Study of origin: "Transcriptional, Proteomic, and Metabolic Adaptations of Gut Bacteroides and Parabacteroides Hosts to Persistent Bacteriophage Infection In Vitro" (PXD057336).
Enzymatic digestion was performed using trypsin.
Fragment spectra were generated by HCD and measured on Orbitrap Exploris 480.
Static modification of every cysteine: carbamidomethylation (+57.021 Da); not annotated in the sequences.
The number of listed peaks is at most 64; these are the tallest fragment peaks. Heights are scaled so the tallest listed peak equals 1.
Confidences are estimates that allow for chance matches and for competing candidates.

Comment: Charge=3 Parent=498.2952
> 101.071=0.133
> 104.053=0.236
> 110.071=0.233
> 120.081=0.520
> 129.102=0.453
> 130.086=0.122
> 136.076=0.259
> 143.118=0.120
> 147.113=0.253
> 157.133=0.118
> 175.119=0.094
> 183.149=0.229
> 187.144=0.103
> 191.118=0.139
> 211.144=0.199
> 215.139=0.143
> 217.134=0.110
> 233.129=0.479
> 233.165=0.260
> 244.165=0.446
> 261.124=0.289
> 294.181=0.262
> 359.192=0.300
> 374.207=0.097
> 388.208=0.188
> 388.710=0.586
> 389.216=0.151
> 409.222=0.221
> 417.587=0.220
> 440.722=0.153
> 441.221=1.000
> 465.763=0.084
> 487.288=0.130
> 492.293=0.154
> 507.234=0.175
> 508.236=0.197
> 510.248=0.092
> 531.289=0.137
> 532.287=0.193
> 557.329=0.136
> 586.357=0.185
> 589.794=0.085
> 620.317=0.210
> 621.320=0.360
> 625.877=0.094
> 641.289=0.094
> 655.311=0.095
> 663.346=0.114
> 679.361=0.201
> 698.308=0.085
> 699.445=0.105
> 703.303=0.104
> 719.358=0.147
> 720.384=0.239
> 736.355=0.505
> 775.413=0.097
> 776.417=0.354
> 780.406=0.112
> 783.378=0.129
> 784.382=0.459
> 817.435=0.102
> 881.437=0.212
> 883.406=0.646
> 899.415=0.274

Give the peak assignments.
110.071 -> imm. H, 129.102 -> y1-H2O, 130.086 -> y1-NH3, 147.113 -> y1, 215.139 -> a2, 359.192 -> y3, 417.587 -> y11^3, 487.288 -> y4, 492.293 -> precursor-H2O^3, 586.357 -> y5, 625.877 -> y11^2, 663.346 -> b6-H2O, 699.445 -> y6

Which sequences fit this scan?
EIHITSLLVKPDK (near certain)
Likely interfering peptide: LPYLANM[+15.9949]R/2 at m/z 497.26, with 175.119 -> y1, 211.144 -> b2, 374.207 -> b3, 507.234 -> y4, 620.317 -> y5, 783.378 -> y6